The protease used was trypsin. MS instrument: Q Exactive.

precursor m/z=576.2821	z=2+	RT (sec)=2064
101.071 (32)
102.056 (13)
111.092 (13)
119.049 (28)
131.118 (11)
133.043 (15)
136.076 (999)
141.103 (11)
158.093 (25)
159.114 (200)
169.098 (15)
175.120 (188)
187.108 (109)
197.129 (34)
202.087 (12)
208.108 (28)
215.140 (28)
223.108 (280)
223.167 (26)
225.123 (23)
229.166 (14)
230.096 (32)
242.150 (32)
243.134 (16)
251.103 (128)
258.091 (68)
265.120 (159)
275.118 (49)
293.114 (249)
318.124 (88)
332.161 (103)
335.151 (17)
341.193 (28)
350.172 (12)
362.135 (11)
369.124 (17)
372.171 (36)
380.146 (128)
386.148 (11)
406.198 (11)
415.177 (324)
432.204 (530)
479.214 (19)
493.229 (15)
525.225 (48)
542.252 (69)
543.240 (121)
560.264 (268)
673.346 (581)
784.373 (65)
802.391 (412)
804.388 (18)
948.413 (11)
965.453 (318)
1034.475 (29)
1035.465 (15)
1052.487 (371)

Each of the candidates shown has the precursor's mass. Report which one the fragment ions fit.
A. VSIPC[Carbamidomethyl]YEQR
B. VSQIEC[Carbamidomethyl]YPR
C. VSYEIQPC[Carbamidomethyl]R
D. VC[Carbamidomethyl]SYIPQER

Option C, VSYEIQPC[Carbamidomethyl]R.

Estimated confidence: firm
Marked peaks: y1+ 175.120; y2+ 335.151; y3+ 432.204; y4+ 560.264; y5+ 673.346; y6+ 802.391; y7+ 965.453; y8+ 1052.487; b2+ 187.108; b3+ 350.172; b4+ 479.214; y1-NH3+ 158.093; y2-NH3+ 318.124; y3-NH3+ 415.177; y4-H2O+ 542.252; y4-NH3+ 543.240; y6-H2O+ 784.373; y8-H2O+ 1034.475; y8-NH3+ 1035.465; b2-H2O+ 169.098; b3-H2O+ 332.161; a2+ 159.114; EI-CO internal 215.140; SY-CO internal 223.108; EI-H2O internal 225.123; PC[Carbamidomethyl]-CO internal 230.096; IQ internal 242.150; EI internal 243.134; SY internal 251.103; PC[Carbamidomethyl] internal 258.091; YE-CO internal 265.120; YE internal 293.114; SYE-H2O internal 362.135; SYE internal 380.146; QPC[Carbamidomethyl] internal 386.148; YEI internal 406.198; SYEI internal 493.229; imm. Q 101.071; imm. E 102.056; imm. C(cam) 133.043; imm. Y 136.076